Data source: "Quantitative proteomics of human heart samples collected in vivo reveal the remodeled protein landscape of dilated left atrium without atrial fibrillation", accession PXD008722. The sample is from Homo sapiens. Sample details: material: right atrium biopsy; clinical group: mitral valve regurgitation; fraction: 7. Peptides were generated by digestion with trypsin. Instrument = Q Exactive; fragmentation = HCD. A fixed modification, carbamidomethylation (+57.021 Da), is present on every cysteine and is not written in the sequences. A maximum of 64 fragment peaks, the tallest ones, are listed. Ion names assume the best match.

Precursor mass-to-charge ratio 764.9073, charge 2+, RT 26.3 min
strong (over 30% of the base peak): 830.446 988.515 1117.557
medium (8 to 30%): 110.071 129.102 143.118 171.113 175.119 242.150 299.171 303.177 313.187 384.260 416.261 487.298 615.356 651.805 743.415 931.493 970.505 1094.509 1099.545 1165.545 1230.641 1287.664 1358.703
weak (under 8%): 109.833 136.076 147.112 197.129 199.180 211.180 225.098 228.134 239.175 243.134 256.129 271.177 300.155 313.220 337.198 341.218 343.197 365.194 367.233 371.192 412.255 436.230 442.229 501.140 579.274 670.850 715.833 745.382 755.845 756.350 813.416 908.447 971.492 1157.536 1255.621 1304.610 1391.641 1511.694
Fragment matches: 988.515 = y9, 1117.557 = y10, 830.446 = y7, 171.113 = b2, 143.118 = a2, 1287.664 = y12, 931.493 = y8, 299.171 = b4, 242.150 = b3, 1358.703 = y13, 175.119 = y1, 384.260 = a5, 615.356 = y5, 487.298 = y4, 313.187 = internal QAL, 743.415 = y6, 303.177 = y2, 1099.545 = y10-H2O, 1230.641 = y11, 416.261 = y3, 970.505 = y9-H2O, 412.255 = b5, 371.192 = internal AGLE, 971.492 = y9-NH3, 228.134 = internal VAG, 243.134 = internal LE, 300.155 = internal GLE, 271.177 = a4, 670.850 = y13-H2O^2+, 341.218 = internal VAGL, 813.416 = y7-NH3
Shortlist:
1) AVAGLEGTSQQALQR [99%]
Mods: none; Elemental formula: C63H109N21O23; Mass error: -0.3 ppm; Share of listed intensity explained: 74%; Backbone bonds with an ion: 13 of 14; Organism: Homo sapiens; Neutral mass: 1527.800 Da; Order not shown by the fragments: A1-V2